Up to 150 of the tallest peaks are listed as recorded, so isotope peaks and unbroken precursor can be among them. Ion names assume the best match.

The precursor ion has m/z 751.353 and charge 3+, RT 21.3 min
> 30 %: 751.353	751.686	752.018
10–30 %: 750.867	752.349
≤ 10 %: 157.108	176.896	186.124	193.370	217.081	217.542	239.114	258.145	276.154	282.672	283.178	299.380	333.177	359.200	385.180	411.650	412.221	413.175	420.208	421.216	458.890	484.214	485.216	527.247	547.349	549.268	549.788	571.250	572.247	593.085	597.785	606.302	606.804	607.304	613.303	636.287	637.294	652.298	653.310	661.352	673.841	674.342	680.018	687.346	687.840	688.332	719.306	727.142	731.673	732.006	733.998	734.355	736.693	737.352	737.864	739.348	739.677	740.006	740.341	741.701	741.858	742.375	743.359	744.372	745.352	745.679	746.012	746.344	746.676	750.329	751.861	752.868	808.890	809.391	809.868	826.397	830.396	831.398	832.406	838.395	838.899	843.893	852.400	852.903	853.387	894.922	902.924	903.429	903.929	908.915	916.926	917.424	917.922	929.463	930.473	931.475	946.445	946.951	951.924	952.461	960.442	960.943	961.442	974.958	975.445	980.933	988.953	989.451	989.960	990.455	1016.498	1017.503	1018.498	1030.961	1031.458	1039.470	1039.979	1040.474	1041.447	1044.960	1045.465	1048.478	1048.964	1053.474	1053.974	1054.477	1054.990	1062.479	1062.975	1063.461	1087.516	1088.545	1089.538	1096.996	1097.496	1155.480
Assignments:
| m/z | ion |
|---|---|
| 276.154 | y2 |
| 333.177 | y3 |
| 420.208 | y4 |
| 636.287 | y6 |
| 1041.447 | y9 |
| 1155.480 | y10 |
| 1048.478 | y18++ |
| 282.672 | b5++ |
| 606.302 | b10++ |
| 687.840 | b11++ |
| 808.890 | b13++ |
| 852.400 | b14++ |
| 916.926 | b15++ |
| 960.442 | b16++ |
| 988.953 | b17++ |
| 1053.474 | b18++ |
| 258.145 | y2-H2O |
| 1039.470 | y18-H2O++ |
| 661.352 | b6-NH3 |
| 412.221 | b7-H2O++ |
| 952.461 | b8-NH3 |
| 597.785 | b10-NH3++ |
| 743.359 | b12-NH3++ |
| 843.893 | b14-NH3++ |
| 951.924 | b16-NH3++ |
| 1044.960 | b18-NH3++ |
| 745.352 | prec-H2O+++ |
| 745.679 | prec-NH3+++ |
| 751.353 | prec+++ |
| 217.081 | SE internal |
| 421.216 | y4 isotope |
| 606.804 | b10++ isotope |
| 607.304 | b10++ 2nd isotope |
| 637.294 | y6 isotope |
| 746.012 | prec-NH3+++ isotope |
| 746.344 | prec-NH3+++ 2nd isotope |
| 746.676 | prec-NH3+++ 3rd isotope |
| 751.686 | prec+++ isotope |
| 752.018 | prec+++ 2nd isotope |
| 752.349 | prec+++ 3rd isotope |
| 809.391 | b13++ isotope |
| 852.903 | b14++ isotope |
| 917.424 | b15++ isotope |
| 917.922 | b15++ 2nd isotope |
| 960.943 | b16++ isotope |
| 961.442 | b16++ 2nd isotope |
| 989.451 | b17++ isotope |
| 989.960 | b17++ 2nd isotope |
| 990.455 | b17++ 3rd isotope |
| 1039.979 | y18-H2O++ isotope |
| 1040.474 | y18-H2O++ 2nd isotope |
| 1045.465 | b18-NH3++ isotope |
| 1053.974 | b18++ isotope |
| 1054.477 | b18++ 2nd isotope |
Call: RGPPRNYQQNYQNSESGEK, 99%
Mods: none | Calculated mass: 2251.0366 Da | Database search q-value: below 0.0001 | Residues the ladder does not order: G2-R5, N6-Q9, Q12-N13
Probably co-isolated: SSTHASVSPASEPSR, 2+, precursor 750.36. Ions: b4 413.175, b5 484.214, b6 571.250, y8 830.396, y9 929.463, y10 1016.498

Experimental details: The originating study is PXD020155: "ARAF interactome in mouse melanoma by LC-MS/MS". The sample comes from Mus musculus. Recorded for this sample: strain: NRAS-mutated mouse melanoma cells; material: cultured melanoma cells; medium: HAM F-12 with 10% fetal bovine serum; extract: anti-ARAF immunoprecipitation, on-bead tryptic digest. Enzymatic digestion was performed using trypsin. These are HCD spectra acquired on Q Exactive HF-X.